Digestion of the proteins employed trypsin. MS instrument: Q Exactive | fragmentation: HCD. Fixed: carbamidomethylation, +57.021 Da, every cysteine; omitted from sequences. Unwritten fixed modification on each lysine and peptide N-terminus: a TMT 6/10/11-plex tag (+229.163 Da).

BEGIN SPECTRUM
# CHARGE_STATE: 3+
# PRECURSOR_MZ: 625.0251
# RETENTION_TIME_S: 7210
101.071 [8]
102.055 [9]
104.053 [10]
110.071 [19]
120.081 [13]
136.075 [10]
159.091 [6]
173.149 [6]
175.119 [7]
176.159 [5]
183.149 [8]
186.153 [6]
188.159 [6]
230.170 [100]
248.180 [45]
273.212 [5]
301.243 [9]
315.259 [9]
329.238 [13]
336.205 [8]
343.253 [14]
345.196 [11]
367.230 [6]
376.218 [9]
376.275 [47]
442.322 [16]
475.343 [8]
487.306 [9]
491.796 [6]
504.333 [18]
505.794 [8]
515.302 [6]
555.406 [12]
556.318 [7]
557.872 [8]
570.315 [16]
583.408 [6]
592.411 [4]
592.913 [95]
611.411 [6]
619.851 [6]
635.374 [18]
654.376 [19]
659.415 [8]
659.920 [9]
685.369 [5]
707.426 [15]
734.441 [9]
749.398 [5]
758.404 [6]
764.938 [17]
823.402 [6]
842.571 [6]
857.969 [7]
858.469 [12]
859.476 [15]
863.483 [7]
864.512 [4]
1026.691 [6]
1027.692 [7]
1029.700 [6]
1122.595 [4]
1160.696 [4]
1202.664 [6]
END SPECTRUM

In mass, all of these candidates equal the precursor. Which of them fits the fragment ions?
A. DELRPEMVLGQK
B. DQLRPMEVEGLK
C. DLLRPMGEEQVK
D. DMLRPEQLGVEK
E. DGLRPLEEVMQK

DGLRPLEEVMQK, labeled E. b and y ion matches: 6 for A, 4 for B, 5 for C, 4 for D and 15 for E.

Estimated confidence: almost certain, 99%
Matched peaks: 230.170 (whole tag), 376.275 (y1), 654.376 (b4-NH3), 635.374 (y3), 504.333 (y2), 764.938 (y11(2+)), 570.315 (b8(2+)), 345.196 (b1), 104.053 (immonium M), 376.218 (b5-NH3(2+)), 102.055 (immonium E), 487.306 (a3), 734.441 (y4), 505.794 (b7(2+)), 336.205 (b4(2+)), 101.071 (immonium Q), 863.483 (y5), 1202.664 (y8), 515.302 (b3), 619.851 (b9(2+)), 685.369 (b10(2+)), 749.398 (b11(2+)), 1122.595 (b8-NH3), 864.512 (b6-NH3)